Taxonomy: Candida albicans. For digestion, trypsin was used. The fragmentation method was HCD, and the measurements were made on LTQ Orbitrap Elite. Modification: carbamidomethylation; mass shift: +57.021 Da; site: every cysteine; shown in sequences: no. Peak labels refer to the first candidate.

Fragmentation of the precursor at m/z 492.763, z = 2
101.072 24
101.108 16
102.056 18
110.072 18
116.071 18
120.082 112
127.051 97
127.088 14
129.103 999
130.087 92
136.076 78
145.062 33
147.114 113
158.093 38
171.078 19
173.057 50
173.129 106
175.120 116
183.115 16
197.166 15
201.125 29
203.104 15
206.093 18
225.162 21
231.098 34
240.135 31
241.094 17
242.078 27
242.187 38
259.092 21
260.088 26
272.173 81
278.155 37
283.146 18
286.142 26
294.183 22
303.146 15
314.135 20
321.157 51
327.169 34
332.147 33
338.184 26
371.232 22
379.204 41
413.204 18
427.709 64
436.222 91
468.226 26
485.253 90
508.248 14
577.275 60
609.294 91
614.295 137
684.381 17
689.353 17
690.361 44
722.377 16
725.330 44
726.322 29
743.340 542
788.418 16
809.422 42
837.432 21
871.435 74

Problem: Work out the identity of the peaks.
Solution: 175.120 is y1, 338.184 is y2, 485.253 is y3, 614.295 is y4, 743.340 is y5, 871.435 is y6, 436.222 is y6 2+, 242.187 is b2, 371.232 is b3, 158.093 is y1-NH3, 321.157 is y2-NH3, 468.226 is y3-NH3, 725.330 is y5-H2O, 427.709 is y6-NH3 2+, 225.162 is b2-NH3, 101.108 is immonium K, 102.056 is immonium E, 120.082 is immonium F, 136.076 is immonium Y

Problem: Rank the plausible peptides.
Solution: LKEEFYR (very strong)
Probable second peptide in the scan: GDSLTETMK (2+, m/z 491.23): 147.114 is y1, 173.057 is b2, 260.088 is b3, 278.155 is y2, 379.204 is y3, 508.248 is y4, 609.294 is y5, 722.377 is y6